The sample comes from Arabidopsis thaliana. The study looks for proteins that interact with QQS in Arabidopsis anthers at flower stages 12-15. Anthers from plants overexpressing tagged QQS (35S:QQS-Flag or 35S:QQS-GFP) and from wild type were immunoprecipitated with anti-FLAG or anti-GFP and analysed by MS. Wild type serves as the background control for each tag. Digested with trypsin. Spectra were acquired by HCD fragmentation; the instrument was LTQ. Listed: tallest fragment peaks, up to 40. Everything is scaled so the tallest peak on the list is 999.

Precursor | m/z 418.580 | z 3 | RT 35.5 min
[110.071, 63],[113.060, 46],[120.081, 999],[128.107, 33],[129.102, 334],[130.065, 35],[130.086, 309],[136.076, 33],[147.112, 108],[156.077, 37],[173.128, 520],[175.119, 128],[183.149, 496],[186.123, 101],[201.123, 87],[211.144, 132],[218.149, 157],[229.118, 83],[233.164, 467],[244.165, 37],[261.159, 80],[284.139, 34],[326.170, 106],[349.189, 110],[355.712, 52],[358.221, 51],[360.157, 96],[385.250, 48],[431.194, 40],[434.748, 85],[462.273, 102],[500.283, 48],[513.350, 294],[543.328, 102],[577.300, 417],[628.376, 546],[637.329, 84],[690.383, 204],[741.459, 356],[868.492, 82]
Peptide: SIGKPLDPWLK
Confidence in the match: 75%
Explained peaks: 129.102 [y1-18] | 130.086 [y1-17] | 147.112 [y1] | 173.128 [a2] | 201.123 [b2] | 434.748 [y7^2] | 543.328 [y4] | 868.492 [y7]